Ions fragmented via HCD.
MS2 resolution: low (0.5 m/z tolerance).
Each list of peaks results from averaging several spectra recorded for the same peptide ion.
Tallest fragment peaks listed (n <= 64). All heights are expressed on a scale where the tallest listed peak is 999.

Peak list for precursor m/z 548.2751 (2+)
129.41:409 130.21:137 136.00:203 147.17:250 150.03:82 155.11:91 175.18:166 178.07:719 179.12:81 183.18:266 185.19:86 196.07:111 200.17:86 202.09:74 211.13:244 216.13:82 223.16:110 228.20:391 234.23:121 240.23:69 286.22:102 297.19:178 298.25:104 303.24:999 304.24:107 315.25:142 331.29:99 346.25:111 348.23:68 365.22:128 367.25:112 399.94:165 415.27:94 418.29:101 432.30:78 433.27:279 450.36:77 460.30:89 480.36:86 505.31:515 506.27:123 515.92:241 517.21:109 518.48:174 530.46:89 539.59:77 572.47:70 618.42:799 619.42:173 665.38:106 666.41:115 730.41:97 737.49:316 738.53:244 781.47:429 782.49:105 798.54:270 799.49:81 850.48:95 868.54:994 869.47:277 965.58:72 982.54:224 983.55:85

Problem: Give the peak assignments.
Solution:
175.18	y1+
200.17	a2+
211.13	b2-NH3+
228.20	b2+
286.22	y2-NH3+
297.19	b3-H2O+
303.24	y2+
315.25	b3+
418.29	y3+
450.36	a4+
460.30	b4-H2O+
505.31	y4+
506.27	y4+ isotope
539.59	precursor-H2O++
618.42	y5+
619.42	y5+ isotope
781.47	y6+
782.49	y6+ isotope
850.48	y7-H2O+
868.54	y7+
869.47	y7+ isotope
965.58	y8-NH3+
982.54	y8+
983.55	y8+ isotope

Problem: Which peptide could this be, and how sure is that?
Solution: LNSYLSDQR
Est. probability: 0.99

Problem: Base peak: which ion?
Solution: The peak at m/z 303.24 comes from y2+, that is, the last 2 residues (QR), charge 1+.

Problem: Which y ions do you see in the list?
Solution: y1, y2, y3, y4, y5, y6, y7 and y8.

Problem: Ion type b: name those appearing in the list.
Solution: b2 and b3.

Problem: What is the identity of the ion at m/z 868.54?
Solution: The peak at m/z 868.54 is the ion y7+, which here means the last 7 residues (SYLSDQR), charge 1+.